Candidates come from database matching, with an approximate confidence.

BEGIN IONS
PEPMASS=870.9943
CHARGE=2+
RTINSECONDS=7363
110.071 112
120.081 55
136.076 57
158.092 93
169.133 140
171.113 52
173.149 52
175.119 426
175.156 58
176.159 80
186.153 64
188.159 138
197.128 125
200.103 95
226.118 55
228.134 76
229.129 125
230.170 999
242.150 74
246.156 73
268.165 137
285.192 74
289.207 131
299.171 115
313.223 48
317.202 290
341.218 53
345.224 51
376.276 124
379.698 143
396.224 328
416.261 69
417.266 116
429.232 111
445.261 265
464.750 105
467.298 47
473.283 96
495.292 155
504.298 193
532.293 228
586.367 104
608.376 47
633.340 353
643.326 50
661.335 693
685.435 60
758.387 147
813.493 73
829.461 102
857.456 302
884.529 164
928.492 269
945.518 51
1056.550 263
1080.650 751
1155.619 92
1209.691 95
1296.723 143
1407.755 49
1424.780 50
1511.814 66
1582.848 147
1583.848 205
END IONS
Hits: {"[TMT6plex]-SQSEPVAQVLGAVAR": "99%"}
Molecular formula: C72[13C]4H130N21[15N]O24
Calculated mass: 1739.9733 Da
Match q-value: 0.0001
Stretches of unproven order: none
Ion assignments:
158.092 y1-NH3
169.133 internal PV-CO
171.113 internal VA
175.119 y1
197.128 internal PV
200.103 internal AQ
228.134 internal QV
229.129 y2-NH3
230.170 intact tag
242.150 internal LGA
246.156 y2
268.165 internal PVA
289.207 a1
299.171 internal VAQ
317.202 b1
341.218 internal QVL
345.224 y3
396.224 internal PVAQ
416.261 y4
417.266 a2
445.261 b2
473.283 y5
495.292 internal PVAQV
504.298 a3
532.293 b3
586.367 y6
608.376 internal PVAQVL
633.340 a4
643.326 b4-H2O
661.335 b4
685.435 y7
758.387 b5
813.493 y8
829.461 a6
857.456 b6
884.529 y9
928.492 b7
1056.550 b8
1080.650 y11
1155.619 b9
1209.691 y12
1296.723 y13
1407.755 y14-NH3
1424.780 y14

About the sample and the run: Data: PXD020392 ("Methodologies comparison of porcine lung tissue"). Origin (species): Sus scrofa domesticus. Sample details: material: lung tissue; tmt mix: control and hydrogen sulfide inhalation lung samples; fraction: fraction 4. The proteins had been digested by trypsin. Instrument: Orbitrap Fusion Lumos, HCD.